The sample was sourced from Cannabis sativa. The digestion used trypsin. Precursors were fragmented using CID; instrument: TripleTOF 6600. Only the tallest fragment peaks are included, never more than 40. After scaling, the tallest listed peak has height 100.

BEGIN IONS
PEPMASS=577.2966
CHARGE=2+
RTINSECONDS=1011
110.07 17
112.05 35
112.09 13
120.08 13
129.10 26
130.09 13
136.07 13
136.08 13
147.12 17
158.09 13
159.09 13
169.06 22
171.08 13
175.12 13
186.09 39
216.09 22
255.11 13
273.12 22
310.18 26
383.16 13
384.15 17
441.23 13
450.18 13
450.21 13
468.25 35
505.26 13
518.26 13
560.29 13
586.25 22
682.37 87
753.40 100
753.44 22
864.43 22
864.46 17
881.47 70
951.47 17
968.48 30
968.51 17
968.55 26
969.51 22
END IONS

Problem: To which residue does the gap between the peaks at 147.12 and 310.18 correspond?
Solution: The observed gap, 163.06, agrees with the residue mass of tyrosine (Y), 163.06.

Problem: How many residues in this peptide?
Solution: 11 residues.

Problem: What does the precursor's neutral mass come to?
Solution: Taking the proton mass 1.00728 off the m/z and then multiplying by 2 gives 1152.579 Da.

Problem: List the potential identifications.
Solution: ANSQATLGTYK, very strong, 99%

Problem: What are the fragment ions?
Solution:
129.10	y1-H2O
130.09	y1-NH3
136.08	imm Y
147.12	y1
158.09	a2
169.06	b2-NH3
186.09	b2
255.11	b3-H2O
310.18	y2
383.16	b4-H2O
384.15	b4-NH3
468.25	y4
682.37	y6
753.40	y7
864.43	y8-NH3
881.47	y8
951.47	y9-NH3
968.51	y9